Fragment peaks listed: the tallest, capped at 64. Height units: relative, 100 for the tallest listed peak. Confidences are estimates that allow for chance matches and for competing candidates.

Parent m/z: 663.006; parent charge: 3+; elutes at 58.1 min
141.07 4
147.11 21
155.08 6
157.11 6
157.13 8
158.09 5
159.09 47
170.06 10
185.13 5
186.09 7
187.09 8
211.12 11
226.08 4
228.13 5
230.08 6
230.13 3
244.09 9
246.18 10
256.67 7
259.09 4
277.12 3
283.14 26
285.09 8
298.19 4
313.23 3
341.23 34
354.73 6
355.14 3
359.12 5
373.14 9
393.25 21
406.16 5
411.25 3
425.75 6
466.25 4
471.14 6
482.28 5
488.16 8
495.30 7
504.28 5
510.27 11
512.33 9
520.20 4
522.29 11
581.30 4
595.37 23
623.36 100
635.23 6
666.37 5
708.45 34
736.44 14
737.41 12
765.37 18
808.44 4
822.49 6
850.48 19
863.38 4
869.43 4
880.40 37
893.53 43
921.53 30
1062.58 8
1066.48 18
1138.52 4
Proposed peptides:
- IARPGQINAWDNEEFVK | near certain, 99%
Share of listed intensity explained: 81%; Bond coverage: 13 of 16; Protein's organism: Priestia megaterium; Neutral mass: 1985.996 Da
Ion assignments:
147.11: y1
246.18: y2
393.25: y3
522.29: y4
765.37: y6
880.40: y7
1066.48: y8
185.13: b2
341.23: b3
495.30: b5
623.36: b6
736.44: b7
850.48: b8
425.75: b8²⁺
921.53: b9
504.28: y4-H2O
863.38: y7-NH3
157.13: a2
313.23: a3
595.37: a6
708.45: a7
822.49: a8
893.53: a9
155.08: internal PG
158.09: internal GQ-CO
186.09: internal GQ
226.08: internal NE-H2O
228.13: internal IN
230.08: internal DN
244.09: internal NE
259.09: internal EE
277.12: internal EF
283.14: internal PGQ
359.12: internal DNE
373.14: internal NEE
406.16: internal EEF
488.16: internal DNEE
520.20: internal NEEF
581.30: internal PGQINA
159.09: immonium W

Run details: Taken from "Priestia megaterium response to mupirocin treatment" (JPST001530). Species of origin: Priestia megaterium NBRC 15308 = ATCC 14581. Conditions of this sample: strain: NBRC 15308 (ATCC 14581). The peptides result from digestion with trypsin. MS instrument: Q Exactive.